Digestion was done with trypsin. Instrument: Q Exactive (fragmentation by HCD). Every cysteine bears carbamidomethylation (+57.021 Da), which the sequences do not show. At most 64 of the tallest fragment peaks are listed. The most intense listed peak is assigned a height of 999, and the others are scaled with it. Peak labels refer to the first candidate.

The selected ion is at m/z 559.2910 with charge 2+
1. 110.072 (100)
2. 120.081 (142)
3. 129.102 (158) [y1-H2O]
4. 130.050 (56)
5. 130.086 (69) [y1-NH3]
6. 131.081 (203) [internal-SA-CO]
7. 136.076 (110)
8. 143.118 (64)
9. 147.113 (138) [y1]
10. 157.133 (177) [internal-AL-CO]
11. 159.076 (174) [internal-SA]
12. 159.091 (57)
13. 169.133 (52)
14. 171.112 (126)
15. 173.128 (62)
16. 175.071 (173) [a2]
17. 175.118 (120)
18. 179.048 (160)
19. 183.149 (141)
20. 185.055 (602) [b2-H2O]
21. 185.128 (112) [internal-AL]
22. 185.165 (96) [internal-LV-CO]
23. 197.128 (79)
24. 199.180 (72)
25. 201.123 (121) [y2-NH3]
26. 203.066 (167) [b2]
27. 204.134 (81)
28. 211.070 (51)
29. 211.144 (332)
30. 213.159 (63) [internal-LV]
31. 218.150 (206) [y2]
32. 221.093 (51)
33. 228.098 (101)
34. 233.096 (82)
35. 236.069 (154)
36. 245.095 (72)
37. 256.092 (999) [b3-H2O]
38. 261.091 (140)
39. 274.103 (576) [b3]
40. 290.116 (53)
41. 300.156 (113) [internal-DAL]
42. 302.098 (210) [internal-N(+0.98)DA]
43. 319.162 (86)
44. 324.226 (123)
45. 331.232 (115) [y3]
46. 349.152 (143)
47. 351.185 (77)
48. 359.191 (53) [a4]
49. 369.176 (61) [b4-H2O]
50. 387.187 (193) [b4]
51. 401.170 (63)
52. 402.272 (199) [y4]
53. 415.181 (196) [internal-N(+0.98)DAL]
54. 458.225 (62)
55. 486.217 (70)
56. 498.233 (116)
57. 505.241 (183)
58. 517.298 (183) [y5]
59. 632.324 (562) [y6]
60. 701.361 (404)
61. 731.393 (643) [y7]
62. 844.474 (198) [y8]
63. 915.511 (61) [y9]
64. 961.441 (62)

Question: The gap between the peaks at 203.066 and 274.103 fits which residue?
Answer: Observed 71.037, residue mass 71.037, matched to alanine (A).

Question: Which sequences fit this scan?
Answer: {"DSALVN(+0.98)DALAK": "99%"}

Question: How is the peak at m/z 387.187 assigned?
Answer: The peak at m/z 387.187 belongs to b4, i.e. the first 4 residues (DSAL), charge 1+.

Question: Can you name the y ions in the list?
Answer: y1, y2, y3, y4, y5, y6, y7, y8 and y9.